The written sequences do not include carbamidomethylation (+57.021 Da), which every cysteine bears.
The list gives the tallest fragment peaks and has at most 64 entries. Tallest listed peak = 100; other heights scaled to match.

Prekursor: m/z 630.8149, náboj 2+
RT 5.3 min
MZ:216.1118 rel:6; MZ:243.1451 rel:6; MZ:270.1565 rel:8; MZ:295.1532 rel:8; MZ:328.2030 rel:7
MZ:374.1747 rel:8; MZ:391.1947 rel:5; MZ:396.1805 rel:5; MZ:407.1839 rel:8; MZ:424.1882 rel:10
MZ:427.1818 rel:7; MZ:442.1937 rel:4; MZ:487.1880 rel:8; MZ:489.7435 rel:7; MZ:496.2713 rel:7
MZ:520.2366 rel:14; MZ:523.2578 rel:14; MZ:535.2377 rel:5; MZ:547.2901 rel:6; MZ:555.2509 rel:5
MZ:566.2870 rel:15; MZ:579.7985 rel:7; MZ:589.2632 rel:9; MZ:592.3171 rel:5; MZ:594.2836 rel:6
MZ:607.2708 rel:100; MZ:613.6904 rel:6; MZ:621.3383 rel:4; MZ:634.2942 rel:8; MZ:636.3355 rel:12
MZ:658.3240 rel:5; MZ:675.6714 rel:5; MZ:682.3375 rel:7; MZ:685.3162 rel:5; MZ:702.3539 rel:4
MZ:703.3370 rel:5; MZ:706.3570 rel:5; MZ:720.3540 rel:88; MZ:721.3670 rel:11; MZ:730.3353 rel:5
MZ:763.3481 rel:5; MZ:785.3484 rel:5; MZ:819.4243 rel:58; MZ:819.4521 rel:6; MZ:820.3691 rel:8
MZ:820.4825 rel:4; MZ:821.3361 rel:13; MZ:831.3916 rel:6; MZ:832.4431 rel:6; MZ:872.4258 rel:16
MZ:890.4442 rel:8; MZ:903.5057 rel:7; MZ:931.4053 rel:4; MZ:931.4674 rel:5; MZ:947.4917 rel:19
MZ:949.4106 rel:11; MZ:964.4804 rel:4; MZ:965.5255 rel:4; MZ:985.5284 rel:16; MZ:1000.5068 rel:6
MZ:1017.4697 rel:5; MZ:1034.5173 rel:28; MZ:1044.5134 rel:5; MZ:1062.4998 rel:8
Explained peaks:
391.1947: y3 +TDR
520.2366: y4 +E
607.2708: y5 +S
720.3540: y6 +I
819.4243: y7 +V
947.4917: y8 +Q
1034.5173: y9 +S
566.2870: y10++ +P
442.1937: b4
589.2632: y5-H2O
424.1882: b4-H2O
523.2578: b5-H2O
636.3355: b6-H2O
Candidate: EPSQVISETDR
ID confidence: firm
Mods: none
Calculated mass: 1259.5994 Da
Intensity explained: 53%
Measured neutral mass: 1259.615 Da

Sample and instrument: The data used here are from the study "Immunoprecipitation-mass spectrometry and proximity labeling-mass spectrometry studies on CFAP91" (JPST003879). The biological material was derived from Mus musculus. Experimental condition: method: nanoLC-MS/MS, timsTOF Pro. The peptides result from digestion with trypsin.